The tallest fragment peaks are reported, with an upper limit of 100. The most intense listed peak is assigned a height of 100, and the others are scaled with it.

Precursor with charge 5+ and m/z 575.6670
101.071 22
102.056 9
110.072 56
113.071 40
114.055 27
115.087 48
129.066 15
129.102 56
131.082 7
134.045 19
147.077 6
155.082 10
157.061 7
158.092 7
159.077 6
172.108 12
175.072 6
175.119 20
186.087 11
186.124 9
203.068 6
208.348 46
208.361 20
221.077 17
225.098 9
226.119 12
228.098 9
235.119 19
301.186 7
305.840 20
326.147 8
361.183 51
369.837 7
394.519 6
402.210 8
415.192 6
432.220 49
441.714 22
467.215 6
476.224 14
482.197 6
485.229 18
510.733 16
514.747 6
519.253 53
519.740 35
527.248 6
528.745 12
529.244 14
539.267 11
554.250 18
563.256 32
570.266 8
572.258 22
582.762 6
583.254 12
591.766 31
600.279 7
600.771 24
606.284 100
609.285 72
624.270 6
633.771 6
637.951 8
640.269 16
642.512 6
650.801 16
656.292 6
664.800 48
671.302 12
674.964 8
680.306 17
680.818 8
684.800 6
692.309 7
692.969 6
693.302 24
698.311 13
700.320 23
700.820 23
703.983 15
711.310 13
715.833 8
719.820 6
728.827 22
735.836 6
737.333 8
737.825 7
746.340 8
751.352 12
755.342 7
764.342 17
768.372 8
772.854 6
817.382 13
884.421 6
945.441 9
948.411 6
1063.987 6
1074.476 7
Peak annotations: 606.284 [y6]; 110.072 [imm. H]; 519.253 [y5]; 361.183 [y3]; 432.220 [y4]; 664.800 [b13++]; 519.740 [b10-H2O++]; 563.256 [b11-H2O++]; 591.766 [b12-H2O++]; 693.302 [y13-NH3++]; 600.771 [b12++]; 700.820 [b14++ 13C]; 700.320 [b14++]; 728.827 [y14-NH3++]; 441.714 [b8++]; 101.071 [imm. Q]; 572.258 [b11++]; 175.119 [y1]; 485.229 [b9++]; 764.342 [y15-NH3++]; 129.066 [int. AG]; 476.224 [b9-H2O++]; 529.244 [b10++ 13C]; 528.745 [b10++]; 751.352 [b7-NH3]; 186.087 [int. GQ]; 539.267 [b5]; 102.056 [imm. E]; 945.441 [y9-NH3]; 225.098 [int. SH]; 228.098 [b3-H2O]; 737.333 [y14++]; 768.372 [b7]; 402.210 [b4]; 131.082 [int. GT-CO]; 158.092 [y1-NH3]; 1074.476 [y10-NH3]; 157.061 [int. SS-H2O]; 735.836 [b15++]; 147.077 [int. SS-CO]; 415.192 [y4-NH3]; 772.854 [y15++]; 175.072 [int. SS]; 467.215 [b14+++]; 656.292 [b13-NH3++]; 159.077 [int. GT]
Possible peptides:
1. SGTRHTQNSSSGQAASSHEQ[+0.9840]ARSSAGER as its M+2 isotope, probability 0.90
Modified residues: deamidation on Q20; Elemental formula: C109H178N44O48; Calculated monoisotopic mass: 2871.2840 Da; Explained intensity: 54%; Source protein: Filaggrin (FLG, P20930); Position in protein: 680-707; Organism: Homo sapiens; Neutral mass: 2873.299 Da (M+2 peak)

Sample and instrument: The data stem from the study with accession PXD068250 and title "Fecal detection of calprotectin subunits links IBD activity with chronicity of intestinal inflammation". Sample species: Homo sapiens. The protease here was trypsin. Fragment spectra were generated by HCD and measured on Orbitrap Eclipse.